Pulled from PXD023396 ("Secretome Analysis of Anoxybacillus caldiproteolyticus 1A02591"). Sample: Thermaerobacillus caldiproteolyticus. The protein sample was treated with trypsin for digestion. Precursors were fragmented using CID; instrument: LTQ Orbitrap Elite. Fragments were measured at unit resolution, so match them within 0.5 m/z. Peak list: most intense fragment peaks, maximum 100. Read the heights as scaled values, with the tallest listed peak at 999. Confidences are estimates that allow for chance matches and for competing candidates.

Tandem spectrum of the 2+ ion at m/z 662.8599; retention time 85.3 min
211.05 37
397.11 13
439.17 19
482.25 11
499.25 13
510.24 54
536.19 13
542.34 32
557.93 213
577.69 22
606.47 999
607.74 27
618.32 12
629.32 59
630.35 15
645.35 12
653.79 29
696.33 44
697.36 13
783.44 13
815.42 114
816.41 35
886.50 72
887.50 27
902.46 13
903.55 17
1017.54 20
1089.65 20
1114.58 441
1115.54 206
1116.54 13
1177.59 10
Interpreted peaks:
b2 211.05
b5 510.24
y6 542.34
y11++ 557.93
y12++ 606.47
y7 629.32
y7 M+1 630.35
parent-H2O++ 653.79
b6 696.33
b6 M+1 697.36
b7 783.44
y8 815.42
y8 M+1 816.41
y9 886.50
y9 M+1 887.50
y11 1114.58
y11 M+1 1115.54
ID: IPPMAWSPLAGGK
Assignment confidence: 99%
Alternative assignments: none
Chemical formula: C62H97N15O15S | Precursor mass error: +3.3 ppm | Intensity explained: 91% | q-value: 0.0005 | Protein match: Putative oxidoreductase (HNR31_002723, A0A7V9Z8E4) | Location: 204-216 | Precursor neutral mass: 1323.705 Da | Residues the ladder does not order: P3-M4, P8-K13